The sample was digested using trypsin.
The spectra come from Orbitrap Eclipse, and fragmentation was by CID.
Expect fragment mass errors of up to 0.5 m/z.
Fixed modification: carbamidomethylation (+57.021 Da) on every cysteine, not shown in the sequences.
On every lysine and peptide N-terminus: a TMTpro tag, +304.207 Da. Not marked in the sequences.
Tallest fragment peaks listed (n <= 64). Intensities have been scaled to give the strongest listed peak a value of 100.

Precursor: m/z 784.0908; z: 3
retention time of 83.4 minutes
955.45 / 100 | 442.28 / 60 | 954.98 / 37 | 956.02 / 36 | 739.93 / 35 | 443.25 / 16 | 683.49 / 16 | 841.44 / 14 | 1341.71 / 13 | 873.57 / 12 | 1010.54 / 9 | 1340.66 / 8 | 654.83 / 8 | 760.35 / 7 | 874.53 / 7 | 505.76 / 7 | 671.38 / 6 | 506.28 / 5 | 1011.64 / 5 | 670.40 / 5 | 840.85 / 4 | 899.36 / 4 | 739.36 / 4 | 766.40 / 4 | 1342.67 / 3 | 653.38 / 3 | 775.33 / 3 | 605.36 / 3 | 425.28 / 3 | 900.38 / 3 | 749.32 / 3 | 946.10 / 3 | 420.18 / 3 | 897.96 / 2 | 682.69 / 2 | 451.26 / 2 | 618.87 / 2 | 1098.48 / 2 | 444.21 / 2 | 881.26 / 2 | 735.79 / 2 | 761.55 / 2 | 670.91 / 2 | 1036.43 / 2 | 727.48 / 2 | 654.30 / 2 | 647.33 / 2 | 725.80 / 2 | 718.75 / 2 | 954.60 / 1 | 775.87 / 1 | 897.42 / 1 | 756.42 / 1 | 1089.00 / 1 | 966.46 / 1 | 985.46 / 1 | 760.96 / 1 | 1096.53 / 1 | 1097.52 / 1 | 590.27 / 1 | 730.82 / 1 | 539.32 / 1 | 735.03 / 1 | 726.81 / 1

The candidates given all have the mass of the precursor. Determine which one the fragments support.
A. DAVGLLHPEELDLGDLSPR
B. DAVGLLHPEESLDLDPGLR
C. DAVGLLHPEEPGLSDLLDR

B, i.e. DAVGLLHPEESLDLDPGLR.

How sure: confident
Marked peaks:
b15^2	955.45
y4	442.28
y4 13C	443.25
b10^2	683.49
b6	873.57
b7	1010.54
y12	1340.66
b5	760.35
b6 13C	874.53
b7^2	505.76
b7 13C	1011.64
y6	670.40
b13^2	840.85
y13^2	739.36
y6-NH3	653.38
y4-NH3	425.28
b15-H2O^2	946.10
b1	420.18
b14^2	897.96
b9^2	618.87
y6-NH3 13C	654.30